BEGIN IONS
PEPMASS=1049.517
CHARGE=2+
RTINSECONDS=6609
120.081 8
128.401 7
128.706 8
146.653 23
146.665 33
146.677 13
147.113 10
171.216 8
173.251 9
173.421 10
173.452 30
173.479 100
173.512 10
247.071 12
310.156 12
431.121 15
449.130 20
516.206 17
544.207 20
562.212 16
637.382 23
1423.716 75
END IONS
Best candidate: DMDSLLPLMNMVIYSIDK
Certainty: good, 90%
Molecular formula: C92H152N20O29S3 | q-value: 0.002 | Observed mass: 2097.019 Da | Order taken from the database: D1-M2, D3-S4, P7-D17
Peak annotations:
* 147.113 = y1+
* 247.071 = b2+
* 431.121 = b4-H2O+
* 449.130 = b4+
* 544.207 = b5-H2O+
* 562.212 = b5+
* 1423.716 = y12+

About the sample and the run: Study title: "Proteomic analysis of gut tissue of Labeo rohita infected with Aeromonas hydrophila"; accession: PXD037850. Sample origin: Labeo rohita. The sample: material: intestine tissue; treatment: vehicle (PBS injection); time: 48 hours post infection. Cleavage enzyme: trypsin. Fragmentation was carried out by HCD, with Orbitrap Fusion as the instrument.